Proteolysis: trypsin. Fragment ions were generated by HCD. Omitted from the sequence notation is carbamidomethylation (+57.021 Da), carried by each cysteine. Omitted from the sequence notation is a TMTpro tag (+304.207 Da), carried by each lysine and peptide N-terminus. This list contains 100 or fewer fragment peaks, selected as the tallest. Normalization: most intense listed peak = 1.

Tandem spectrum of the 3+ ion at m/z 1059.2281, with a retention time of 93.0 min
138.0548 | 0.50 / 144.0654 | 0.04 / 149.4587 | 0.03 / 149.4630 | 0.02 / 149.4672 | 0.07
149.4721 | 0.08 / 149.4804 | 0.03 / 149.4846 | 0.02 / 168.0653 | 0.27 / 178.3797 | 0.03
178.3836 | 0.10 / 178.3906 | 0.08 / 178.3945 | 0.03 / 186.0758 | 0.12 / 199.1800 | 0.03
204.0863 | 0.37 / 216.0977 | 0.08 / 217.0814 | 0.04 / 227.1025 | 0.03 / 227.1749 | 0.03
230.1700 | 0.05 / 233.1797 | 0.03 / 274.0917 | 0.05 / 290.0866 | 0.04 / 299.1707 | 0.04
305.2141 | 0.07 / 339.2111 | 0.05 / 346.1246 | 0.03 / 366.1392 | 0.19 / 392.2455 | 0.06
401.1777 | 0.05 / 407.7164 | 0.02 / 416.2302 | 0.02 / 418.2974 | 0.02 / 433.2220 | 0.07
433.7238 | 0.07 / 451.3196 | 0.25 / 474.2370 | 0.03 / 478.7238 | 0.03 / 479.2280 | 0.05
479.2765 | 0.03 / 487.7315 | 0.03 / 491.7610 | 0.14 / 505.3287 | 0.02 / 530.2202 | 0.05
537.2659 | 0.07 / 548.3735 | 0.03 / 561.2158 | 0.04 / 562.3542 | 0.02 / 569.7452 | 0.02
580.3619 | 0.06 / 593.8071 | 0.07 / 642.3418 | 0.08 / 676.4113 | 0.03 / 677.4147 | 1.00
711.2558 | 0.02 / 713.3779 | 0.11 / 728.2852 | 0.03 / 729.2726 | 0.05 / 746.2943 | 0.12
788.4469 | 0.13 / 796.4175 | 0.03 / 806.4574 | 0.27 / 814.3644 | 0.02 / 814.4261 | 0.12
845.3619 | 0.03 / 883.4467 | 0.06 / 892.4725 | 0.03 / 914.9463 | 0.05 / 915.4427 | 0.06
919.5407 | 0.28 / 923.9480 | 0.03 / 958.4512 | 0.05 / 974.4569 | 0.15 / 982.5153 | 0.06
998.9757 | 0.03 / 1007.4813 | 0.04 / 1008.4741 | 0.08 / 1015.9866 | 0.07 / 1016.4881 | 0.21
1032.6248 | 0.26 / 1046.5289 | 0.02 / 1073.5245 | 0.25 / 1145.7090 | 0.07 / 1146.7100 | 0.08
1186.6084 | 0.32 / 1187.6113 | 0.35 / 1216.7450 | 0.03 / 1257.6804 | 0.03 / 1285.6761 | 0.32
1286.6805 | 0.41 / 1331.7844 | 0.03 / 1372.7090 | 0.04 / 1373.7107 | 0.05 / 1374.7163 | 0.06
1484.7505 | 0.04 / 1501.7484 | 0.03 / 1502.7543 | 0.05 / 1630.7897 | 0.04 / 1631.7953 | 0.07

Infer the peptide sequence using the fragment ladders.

The precursor, m/z 1059.2281 with charge state 3+, has neutral mass 3174.662 Da.

Reading from the C-terminal end, the y series starts at water plus a proton (19.018):
y1 451.3196: +432.3018 = K(+304.21)
y2 580.3619: +129.0423 = E
y3 677.4147: +97.0528 = P
y4 806.4574: +129.0427 = E
y5 919.5407: +113.0833 = L/I
y6 1032.6248: +113.0841 = L/I
y7 1145.7090: +113.0842 = L/I
y8 1216.7450: +71.0360 = A
From the last y ion up to MH+: 1958.92 = an unread stretch

b series, N-terminal end first, starting from the mass of a proton (1.007):
b1 392.2455: +391.2382 = S with the terminal +304.21
b2 479.2765: +87.0310 = S
b3 642.3418: +163.0653 = Y
b4 713.3779: +71.0361 = A
b5 814.4261: +101.0482 = T
b6 974.4569: +160.0308 = C(+57.02)
b7 1073.5245: +99.0676 = V
b8 1186.6084: +113.0839 = L/I
b9 1285.6761: +99.0677 = V
b10 1372.7090: +87.0329 = S
b11 1501.7484: +129.0394 = E
b12 1630.7897: +129.0413 = E

From b 1630.7897, y 1216.7450 and the neutral mass: 329.14 = an unread stretch

That gives SSYATCVLVSEE<gap 329.14>ALLLEPEK; these steps do not settle the rest. Each L may be isoleucine.

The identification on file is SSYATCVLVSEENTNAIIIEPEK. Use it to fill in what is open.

329.14 = NTN (calculated 329.134)
The peptide's calculated mass is 3174.662 Da.

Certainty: 0.99
Identified fragments:
m/z 451.3196: y1
m/z 580.3619: y2
m/z 677.4147: y3
m/z 339.2111: y3^2+
m/z 806.4574: y4
m/z 919.5407: y5
m/z 1032.6248: y6
m/z 1145.7090: y7
m/z 1216.7450: y8
m/z 392.2455: b1
m/z 479.2765: b2
m/z 642.3418: b3
m/z 713.3779: b4
m/z 814.4261: b5
m/z 974.4569: b6
m/z 1073.5245: b7
m/z 1186.6084: b8
m/z 1285.6761: b9
m/z 1372.7090: b10
m/z 1501.7484: b11
m/z 1630.7897: b12
m/z 562.3542: y2-18
m/z 788.4469: y4-18
m/z 796.4175: b5-18
m/z 1257.6804: a9
m/z 199.1800: internal II-28
m/z 216.0977: internal NT
m/z 217.0814: internal SE
m/z 227.1025: internal EP
m/z 227.1749: internal II
m/z 299.1707: internal NAI
m/z 346.1246: internal SEE
m/z 401.1777: internal NTNA
m/z 474.2370: internal TCVL
m/z 305.2141: whole tag
m/z 1146.7100: y7 13C
m/z 1187.6113: b8 13C
m/z 1286.6805: b9 13C
m/z 1373.7107: b10 13C
m/z 1374.7163: b10 13C2
m/z 1502.7543: b11 13C
m/z 1631.7953: b12 13C